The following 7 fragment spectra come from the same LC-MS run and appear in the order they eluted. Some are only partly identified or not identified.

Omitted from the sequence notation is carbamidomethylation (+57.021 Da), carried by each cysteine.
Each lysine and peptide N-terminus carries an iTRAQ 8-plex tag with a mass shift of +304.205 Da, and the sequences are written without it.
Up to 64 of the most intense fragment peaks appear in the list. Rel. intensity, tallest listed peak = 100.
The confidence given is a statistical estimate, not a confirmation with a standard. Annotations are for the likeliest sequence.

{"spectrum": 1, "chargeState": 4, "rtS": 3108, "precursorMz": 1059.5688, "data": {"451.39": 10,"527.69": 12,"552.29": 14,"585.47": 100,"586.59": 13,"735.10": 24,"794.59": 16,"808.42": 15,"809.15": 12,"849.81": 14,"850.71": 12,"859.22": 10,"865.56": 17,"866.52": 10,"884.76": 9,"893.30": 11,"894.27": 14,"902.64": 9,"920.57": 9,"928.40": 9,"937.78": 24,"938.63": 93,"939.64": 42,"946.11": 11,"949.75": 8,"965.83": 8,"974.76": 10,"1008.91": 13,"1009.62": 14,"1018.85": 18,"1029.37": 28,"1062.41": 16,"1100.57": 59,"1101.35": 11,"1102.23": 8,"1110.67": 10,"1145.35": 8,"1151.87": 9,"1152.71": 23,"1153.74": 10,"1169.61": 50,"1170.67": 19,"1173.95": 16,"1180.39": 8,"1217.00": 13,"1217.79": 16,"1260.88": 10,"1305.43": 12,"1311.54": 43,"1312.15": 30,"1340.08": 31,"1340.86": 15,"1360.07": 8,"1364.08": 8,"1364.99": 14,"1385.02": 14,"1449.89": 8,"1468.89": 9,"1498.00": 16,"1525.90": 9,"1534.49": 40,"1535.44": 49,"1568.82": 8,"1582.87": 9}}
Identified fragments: 451.39 -> y1 +K, 552.29 -> y2 +T, 794.59 -> y4 +LE, 938.63 -> y6 +GS, 1151.87 -> y8 +VN, 1169.61 -> b5, 585.47 -> b5(2+), 1340.08 -> b7 +GL, 1468.89 -> b8 +E, 735.10 -> b8(2+), 808.42 -> b9(2+) +F, 859.22 -> b10(2+) +T, 902.64 -> b11(2+) +S, 946.11 -> b12(2+) +S, 974.76 -> b13(2+) +G, 1110.67 -> b16(2+) +SAN, 920.57 -> y6-H2O, 1008.91 -> y13(2+) or b14-H2O(2+), 1217.00 -> y18(2+) or b18-H2O(2+), 939.64 -> y6+i, 1170.67 -> b5+i
Ranking:
#1 TKSEN[Deamidated]GLEFTSSGSANTETTKVNGSLETK (95%)

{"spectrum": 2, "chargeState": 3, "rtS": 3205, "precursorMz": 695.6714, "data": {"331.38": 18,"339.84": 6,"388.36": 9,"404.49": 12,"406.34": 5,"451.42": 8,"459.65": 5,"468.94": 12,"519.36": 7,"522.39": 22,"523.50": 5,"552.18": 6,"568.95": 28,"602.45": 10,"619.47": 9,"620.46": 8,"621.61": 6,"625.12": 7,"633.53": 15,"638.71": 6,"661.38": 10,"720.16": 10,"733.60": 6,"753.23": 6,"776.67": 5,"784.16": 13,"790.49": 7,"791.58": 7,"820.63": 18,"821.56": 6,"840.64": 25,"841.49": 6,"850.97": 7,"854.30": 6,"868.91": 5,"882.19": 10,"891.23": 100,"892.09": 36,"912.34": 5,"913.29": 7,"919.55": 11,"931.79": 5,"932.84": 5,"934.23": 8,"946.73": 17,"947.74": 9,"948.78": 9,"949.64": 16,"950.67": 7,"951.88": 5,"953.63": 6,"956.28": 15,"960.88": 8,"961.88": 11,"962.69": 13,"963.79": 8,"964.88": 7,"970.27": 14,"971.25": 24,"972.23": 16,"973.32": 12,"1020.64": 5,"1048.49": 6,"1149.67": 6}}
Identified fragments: 331.38 -> y2 +RR, 339.84 -> y4(2+) +W[Dioxidation]E, 404.49 -> y5(2+) +E, 468.94 -> y6(2+) +E, 568.95 -> y8(2+) +AE, 633.53 -> y9(2+) +E, 733.60 -> y11(2+) +AE, 784.16 -> y12(2+) +T, 840.64 -> y13(2+) +L, 406.34 -> b1 +T, 519.36 -> b2 +L, 820.63 -> b5 +TAE, 949.64 -> b6 +E, 1020.64 -> b7 +A, 1149.67 -> b8 +E, 956.28 -> b13(2+), 661.38 -> y4-NH3, 790.49 -> y5-NH3, 919.55 -> y6-NH3, 602.45 -> b3-H2O, 821.56 -> b5+i, 950.67 -> b6+i
Ranking:
#1 TLTAEEAEEEW[Dioxidation]ERR (85%)

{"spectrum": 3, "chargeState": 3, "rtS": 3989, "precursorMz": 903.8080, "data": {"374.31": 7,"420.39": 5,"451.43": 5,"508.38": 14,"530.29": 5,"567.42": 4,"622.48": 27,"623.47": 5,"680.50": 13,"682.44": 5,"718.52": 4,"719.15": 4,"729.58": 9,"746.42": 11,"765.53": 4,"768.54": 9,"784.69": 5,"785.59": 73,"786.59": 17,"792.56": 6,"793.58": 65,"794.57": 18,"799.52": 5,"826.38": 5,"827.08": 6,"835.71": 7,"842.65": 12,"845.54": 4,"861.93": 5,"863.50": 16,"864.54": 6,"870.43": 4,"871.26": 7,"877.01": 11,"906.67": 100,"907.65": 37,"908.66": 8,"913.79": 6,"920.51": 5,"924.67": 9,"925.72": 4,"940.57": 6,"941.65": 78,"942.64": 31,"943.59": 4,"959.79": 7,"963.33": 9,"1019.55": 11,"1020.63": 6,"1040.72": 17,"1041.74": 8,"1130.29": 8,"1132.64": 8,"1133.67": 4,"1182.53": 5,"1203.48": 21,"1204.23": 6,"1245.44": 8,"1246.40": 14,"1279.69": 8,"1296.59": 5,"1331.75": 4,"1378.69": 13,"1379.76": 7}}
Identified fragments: 451.43 -> y1 +K, 508.38 -> y2 +G, 622.48 -> y3 +N, 785.59 -> y4 +Y, 941.65 -> y6 +GV, 1040.72 -> y7 +V, 1331.75 -> y10 +GSM[Oxidation], 420.39 -> b1 +D, 1019.55 -> b6, 1279.69 -> b8 +EM, 1378.69 -> b9 +V, 718.52 -> b10(2+) +G, 835.71 -> b12(2+) +SM[Oxidation], 963.33 -> b15(2+) +VGV, 1130.29 -> b18(2+) +YNG, 768.54 -> y4-NH3, 924.67 -> y6-NH3, 623.47 -> y3+i, 786.59 -> y4+i, 925.72 -> y6-NH3+i, 942.64 -> y6+i, 1020.63 -> b6+i, 1041.74 -> y7+i, 1379.76 -> b9+i
Ranking:
#1 DM[Dioxidation]IILPEMVGSM[Oxidation]VGVYNGK (55%)
#2 DMIILPEM[Dioxidation]VGSM[Oxidation]VGVYNGK (30%)
Localization is not certain.

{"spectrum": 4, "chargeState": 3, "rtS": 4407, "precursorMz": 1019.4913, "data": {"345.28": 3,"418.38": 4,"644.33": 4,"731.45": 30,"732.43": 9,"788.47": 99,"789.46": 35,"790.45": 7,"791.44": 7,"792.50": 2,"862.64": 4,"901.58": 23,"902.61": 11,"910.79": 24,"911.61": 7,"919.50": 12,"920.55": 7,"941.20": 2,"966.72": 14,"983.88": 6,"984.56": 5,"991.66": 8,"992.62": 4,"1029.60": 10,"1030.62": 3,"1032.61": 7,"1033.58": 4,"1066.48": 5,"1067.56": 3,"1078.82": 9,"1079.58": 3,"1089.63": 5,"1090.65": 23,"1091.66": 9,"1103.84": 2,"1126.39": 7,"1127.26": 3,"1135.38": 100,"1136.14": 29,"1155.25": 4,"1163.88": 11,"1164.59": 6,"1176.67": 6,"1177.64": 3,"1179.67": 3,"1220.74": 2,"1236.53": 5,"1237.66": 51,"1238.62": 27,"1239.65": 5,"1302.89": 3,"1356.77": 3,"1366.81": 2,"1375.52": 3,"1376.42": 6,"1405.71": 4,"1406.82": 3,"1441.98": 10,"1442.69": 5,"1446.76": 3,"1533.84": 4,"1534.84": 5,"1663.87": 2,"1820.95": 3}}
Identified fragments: 345.28 -> y3 +GIR, 731.45 -> y6 +PCE, 788.47 -> y7 +G, 901.58 -> y8 +I, 1029.60 -> y9 +Q, 1176.67 -> y10 +F, 910.79 -> y15(2+), 418.38 -> b1 +I, 862.64 -> b6, 991.66 -> b7 +E, 1090.65 -> b8 +V, 1237.66 -> b9 +M[Oxidation], 1405.71 -> b11 +PA, 1533.84 -> b12 +Q, 941.20 -> b14(2+) +W[Dioxidation]E, 1078.82 -> b16(2+) +FQ, 1135.38 -> b17(2+) +I, 1163.88 -> b18(2+) +G, 1356.77 -> b21(2+) +PCE, 1441.98 -> b23(2+) +GI, 1220.74 -> b9-NH3, 732.43 -> y6+i, 789.46 -> y7+i, 902.61 -> y8+i, 992.62 -> b7+i, 1030.62 -> y9+i, 1091.66 -> b8+i, 1177.64 -> y10+i, 1238.62 -> b9+i, 1406.82 -> b11+i, 1534.84 -> b12+i
Ranking:
#1 ITGTNAEVM[Oxidation]PAQW[Dioxidation]EFQIGPCEGIR (85%)

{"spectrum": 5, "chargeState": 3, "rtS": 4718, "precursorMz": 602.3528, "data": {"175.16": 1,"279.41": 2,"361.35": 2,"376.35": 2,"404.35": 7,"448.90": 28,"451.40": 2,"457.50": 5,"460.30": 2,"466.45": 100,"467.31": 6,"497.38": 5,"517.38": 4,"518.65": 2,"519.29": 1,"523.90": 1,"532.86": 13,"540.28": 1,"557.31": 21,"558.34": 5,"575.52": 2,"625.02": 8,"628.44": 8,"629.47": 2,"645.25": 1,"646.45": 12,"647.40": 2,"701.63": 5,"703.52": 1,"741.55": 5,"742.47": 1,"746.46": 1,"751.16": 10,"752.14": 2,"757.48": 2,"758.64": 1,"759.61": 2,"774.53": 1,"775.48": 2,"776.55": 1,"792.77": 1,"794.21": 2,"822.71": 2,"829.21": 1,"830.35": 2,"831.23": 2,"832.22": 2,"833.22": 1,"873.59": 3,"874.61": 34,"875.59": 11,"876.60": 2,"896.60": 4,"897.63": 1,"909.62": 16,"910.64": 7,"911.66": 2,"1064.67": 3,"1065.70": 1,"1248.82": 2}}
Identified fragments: 361.35 -> y3 +VSR, 557.31 -> y5 +PV, 909.62 -> y9, 701.63 -> y13(2+), 404.35 -> b1 +V, 517.38 -> b2 +L, 646.45 -> b3 +E, 896.60 -> b5 +LD[Cation:Na], 448.90 -> b5(2+), 497.38 -> b6(2+) +P, 1064.67 -> b7 +A, 532.86 -> b7(2+), 1248.82 -> b9 +LA, 625.02 -> b9(2+), 558.34 -> y5+i, 647.40 -> b3+i, 897.63 -> b5+i, 910.64 -> y9+i, 1065.70 -> b7+i
Ranking:
#1 VLELDPALAPVVSR and a sodium ion in place of a proton (+21.982 Da), position not fixed by the fragments (90%)

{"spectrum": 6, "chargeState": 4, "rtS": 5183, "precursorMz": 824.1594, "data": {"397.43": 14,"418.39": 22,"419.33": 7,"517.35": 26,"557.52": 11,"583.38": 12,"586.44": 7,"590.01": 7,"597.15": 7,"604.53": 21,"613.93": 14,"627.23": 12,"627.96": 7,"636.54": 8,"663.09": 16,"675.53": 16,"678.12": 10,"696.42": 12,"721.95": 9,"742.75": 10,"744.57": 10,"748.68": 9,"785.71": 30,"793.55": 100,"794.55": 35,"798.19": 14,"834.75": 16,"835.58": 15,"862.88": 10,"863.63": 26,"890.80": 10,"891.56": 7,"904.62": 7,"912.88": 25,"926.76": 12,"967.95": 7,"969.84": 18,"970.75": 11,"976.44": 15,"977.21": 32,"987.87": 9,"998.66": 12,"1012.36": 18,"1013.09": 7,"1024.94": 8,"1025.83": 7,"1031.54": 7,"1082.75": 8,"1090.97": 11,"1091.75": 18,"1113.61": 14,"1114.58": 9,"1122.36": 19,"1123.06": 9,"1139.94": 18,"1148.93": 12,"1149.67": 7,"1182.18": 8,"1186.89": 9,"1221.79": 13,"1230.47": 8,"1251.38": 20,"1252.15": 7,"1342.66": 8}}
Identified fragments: 583.38 -> y4, 793.55 -> y6 +PL, 397.43 -> y6(2+), 862.88 -> y13(2+), 912.88 -> y14(2+) +V, 976.44 -> y15(2+) +Q, 1012.36 -> y16(2+) +A, 1148.93 -> y19(2+) +DGT, 1230.47 -> y20(2+) +Y, 926.76 -> y23(3+) +SAC, 418.39 -> b1 +L, 517.35 -> b2 +V, 604.53 -> b3 +S, 675.53 -> b4 +A, 998.66 -> b6 +CY, 1113.61 -> b7 +D, 636.54 -> b9(2+) +GT, 1342.66 -> b10 +A, 785.71 -> b12(2+) +QV, 987.87 -> b15(2+) +W[Dioxidation]DA, 1122.36 -> b17(2+) +LR, 1186.89 -> b18(2+) +E, 1251.38 -> b19(2+) +E, 904.62 -> y7-H2O, 586.44 -> b3-H2O, 696.42 -> y5 or y11(2+), 794.55 -> y6+i, 1114.58 -> b7+i
Ranking:
#1 LVSACYDGTAQVW[Dioxidation]DALREEPLFNFR (80%)

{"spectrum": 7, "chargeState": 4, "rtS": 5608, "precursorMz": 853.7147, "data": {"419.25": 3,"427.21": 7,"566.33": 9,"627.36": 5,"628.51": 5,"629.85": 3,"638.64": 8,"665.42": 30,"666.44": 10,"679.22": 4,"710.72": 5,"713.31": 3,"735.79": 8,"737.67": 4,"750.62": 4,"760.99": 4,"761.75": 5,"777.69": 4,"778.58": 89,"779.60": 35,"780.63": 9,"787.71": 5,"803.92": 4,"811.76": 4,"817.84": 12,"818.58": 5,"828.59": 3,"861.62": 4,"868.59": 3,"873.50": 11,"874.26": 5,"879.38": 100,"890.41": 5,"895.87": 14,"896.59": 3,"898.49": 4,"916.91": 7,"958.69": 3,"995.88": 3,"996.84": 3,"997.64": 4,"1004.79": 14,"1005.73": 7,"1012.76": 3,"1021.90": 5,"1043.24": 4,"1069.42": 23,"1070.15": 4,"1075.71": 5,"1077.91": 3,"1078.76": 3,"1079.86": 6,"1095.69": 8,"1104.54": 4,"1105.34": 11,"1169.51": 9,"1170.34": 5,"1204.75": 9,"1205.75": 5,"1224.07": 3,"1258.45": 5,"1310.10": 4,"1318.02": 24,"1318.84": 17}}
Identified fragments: 735.79 -> y3 +KQR, 817.84 -> y11(2+), 895.87 -> y13(2+) +VG, 1069.42 -> y15(2+) +EW[Dioxidation], 1169.51 -> y17(2+) +EA, 1318.02 -> y20(2+) +PEA, 419.25 -> b1 +N, 566.33 -> b2 +F, 665.42 -> b3 +V, 778.58 -> b4 +I, 1075.71 -> b7 +PEA, 861.62 -> b12(2+), 1004.79 -> y14(2+) or b6, 1204.75 -> b8 or y18(2+), 666.44 -> b3+i, 779.60 -> b4+i
Ranking:
#1 NFVIPEAEAEW[Dioxidation]VGLTLEEALEKQR (85%)

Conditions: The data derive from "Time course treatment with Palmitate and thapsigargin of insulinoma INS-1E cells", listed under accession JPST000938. The biological source of the sample is Rattus rattus. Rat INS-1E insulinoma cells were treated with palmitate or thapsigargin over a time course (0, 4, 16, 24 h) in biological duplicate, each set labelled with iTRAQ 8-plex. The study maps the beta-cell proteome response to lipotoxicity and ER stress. The protease here was trypsin. How were the spectra acquired? On LTQ Orbitrap Velos, using CID. MS2 resolution: low (0.5 m/z tolerance).